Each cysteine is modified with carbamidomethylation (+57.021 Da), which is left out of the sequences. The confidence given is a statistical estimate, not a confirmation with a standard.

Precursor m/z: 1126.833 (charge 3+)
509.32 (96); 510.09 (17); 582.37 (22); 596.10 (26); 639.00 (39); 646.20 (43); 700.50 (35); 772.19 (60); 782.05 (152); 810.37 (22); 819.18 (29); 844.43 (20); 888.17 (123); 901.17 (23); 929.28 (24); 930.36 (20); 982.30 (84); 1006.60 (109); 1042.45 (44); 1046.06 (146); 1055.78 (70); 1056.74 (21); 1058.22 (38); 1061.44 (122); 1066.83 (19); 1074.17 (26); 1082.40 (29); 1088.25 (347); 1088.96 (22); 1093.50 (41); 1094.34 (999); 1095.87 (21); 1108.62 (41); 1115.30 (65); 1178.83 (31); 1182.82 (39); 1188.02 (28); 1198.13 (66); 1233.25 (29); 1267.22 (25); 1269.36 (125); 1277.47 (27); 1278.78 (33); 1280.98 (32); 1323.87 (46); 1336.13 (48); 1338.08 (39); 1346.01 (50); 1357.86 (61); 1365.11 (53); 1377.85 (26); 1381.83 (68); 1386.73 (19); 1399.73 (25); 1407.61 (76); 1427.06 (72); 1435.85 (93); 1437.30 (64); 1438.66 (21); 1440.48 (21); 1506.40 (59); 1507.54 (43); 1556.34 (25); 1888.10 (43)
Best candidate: AAQCSVATGASGHAPAS[Phospho]PDAQSSENQATHPPPAK
Estimated probability: 95%
Runners-up: none
Modifications: phosphorylation on S17
Formula: C135H213N44O54PS
Calculated mass: 3377.4732 Da
Bond coverage: 10 of 33
From protein: Potassium channel tetramerisation domain containing 18 (Kctd18, E0CZ26)
Species: Mus musculus
Precursor neutral mass: 3377.477 Da
Residues the ladder does not order: A1-A7, T8-S11, H13-A14, P15-A16, P18-D19, A20-Q26, A27-T28, P30-K34
Labelled peaks:
  509.32 y5
  646.20 y6
  772.19 b8-NH3
  782.05 y15++
  888.17 y17++
  929.28 y9-NH3
  1006.60 y20-H3PO4++ or y19++
  1046.06 b23-H3PO4++ or y20-H2O++
  1061.44 b12
  1094.34 prec-H3PO4+++
  1188.02 y23++
  1269.36 b14
  1280.98 b26++
  1346.01 y27++
  1386.73 b29-H3PO4++
  1435.85 b29++
  1437.30 b16
  1506.40 b17-H3PO4
  1507.54 b17-H3PO4 isotope

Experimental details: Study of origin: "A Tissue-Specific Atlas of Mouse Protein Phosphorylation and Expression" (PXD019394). Organism(s): Mus musculus. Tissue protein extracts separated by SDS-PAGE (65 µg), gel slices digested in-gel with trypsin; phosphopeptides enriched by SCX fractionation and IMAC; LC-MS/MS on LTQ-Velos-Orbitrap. The sample: run type: fraction series; material: testis; extract: phosphopeptides, SCX-IMAC enrichment; fraction: 10. Protease used: trypsin. Ion dissociation was performed by CID. MS2 resolution: low (0.5 m/z tolerance).